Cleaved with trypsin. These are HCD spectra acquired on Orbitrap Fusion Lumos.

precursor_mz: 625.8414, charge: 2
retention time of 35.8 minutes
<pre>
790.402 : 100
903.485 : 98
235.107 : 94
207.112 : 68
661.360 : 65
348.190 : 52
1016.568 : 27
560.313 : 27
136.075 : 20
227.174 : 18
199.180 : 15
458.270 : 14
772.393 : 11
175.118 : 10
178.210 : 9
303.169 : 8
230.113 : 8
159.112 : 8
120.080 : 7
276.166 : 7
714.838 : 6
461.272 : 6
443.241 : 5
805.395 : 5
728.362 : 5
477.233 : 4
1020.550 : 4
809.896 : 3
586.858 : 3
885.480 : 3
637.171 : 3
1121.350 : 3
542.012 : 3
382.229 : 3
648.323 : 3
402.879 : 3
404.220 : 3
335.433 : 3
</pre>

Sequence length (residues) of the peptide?
It has 11 residues.

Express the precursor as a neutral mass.
1249.668 Da; that is (m/z − 1.00728) times 2.

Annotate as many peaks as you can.
175.118 (y1), 276.166 (y2), 560.313 (y5), 661.360 (y6), 790.402 (y7), 903.485 (y8), 1016.568 (y9), 235.107 (b2), 348.190 (b3), 461.272 (b4), 772.393 (y7-H2O), 885.480 (y8-H2O), 443.241 (y8-H2O^2), 207.112 (a2), 199.180 (internal-IL-CO), 227.174 (internal-IL), 136.075 (imm(Y))

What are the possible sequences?
AYILETGNITR
Confidence: almost certain, 99%
Also possible: none close